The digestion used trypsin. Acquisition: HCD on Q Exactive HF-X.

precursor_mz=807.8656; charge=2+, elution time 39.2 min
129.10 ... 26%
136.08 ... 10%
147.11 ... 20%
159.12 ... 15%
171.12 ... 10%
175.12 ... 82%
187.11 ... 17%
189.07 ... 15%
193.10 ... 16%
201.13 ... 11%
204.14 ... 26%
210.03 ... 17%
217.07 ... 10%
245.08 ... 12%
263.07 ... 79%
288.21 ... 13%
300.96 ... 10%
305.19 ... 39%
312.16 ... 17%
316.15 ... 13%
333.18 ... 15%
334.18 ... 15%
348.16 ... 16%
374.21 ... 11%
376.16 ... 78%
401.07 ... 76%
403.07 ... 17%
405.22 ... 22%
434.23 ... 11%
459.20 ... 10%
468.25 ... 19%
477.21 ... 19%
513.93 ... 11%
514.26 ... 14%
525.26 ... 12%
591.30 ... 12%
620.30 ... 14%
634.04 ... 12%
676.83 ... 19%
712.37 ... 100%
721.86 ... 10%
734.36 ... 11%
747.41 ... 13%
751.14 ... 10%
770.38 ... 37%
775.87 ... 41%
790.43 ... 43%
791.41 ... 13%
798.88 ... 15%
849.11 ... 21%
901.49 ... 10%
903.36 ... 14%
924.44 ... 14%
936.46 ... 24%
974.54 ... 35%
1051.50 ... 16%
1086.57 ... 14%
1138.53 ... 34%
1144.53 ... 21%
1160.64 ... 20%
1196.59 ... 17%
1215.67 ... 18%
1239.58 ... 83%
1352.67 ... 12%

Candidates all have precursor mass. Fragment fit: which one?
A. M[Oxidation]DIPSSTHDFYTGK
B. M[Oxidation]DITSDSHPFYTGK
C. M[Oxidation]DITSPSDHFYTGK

Option B, M[Oxidation]DITSDSHPFYTGK. b and y ions matched in the spectrum: 10 for A, 16 for B and 13 for C.

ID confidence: fairly high, 90%
Matched peaks: 129.10: y(1)-H2O; 136.08: imm Y; 147.11: y(1); 187.11: y(2)-NH3; 204.14: y(2); 263.07: b(2); 305.19: y(3); 312.16: b(3)-CH4SO; 348.16: a(3); 376.16: b(3); 459.20: b(4)-H2O; 468.25: y(4); 477.21: b(4); 620.30: y(11) 2+; 676.83: y(12) 2+; 712.37: y(6); 775.87: p-CH4SO 2+; 903.36: b(8); 936.46: y(8); 1051.50: y(9); 1138.53: y(10); 1239.58: y(11); 1352.67: y(12)